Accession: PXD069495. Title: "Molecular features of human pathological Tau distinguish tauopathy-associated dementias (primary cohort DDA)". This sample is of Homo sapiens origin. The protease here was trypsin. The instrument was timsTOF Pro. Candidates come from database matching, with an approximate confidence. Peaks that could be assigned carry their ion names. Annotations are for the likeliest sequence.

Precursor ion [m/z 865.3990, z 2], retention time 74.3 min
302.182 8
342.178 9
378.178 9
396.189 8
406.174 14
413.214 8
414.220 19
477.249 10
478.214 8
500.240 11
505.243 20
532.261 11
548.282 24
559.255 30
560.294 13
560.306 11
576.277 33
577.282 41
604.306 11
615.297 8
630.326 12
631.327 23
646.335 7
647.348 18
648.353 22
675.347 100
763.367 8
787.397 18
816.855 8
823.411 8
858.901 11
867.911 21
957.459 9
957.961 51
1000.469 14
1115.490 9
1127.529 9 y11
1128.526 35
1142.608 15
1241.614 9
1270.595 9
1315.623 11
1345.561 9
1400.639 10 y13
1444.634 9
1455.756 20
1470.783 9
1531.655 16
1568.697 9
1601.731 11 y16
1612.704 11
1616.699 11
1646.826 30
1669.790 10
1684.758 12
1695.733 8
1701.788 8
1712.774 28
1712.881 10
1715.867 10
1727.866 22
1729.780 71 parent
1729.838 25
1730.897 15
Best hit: GAGGSWSGGAWPGSPGWR, possible
Measured neutral mass: 1728.783 Da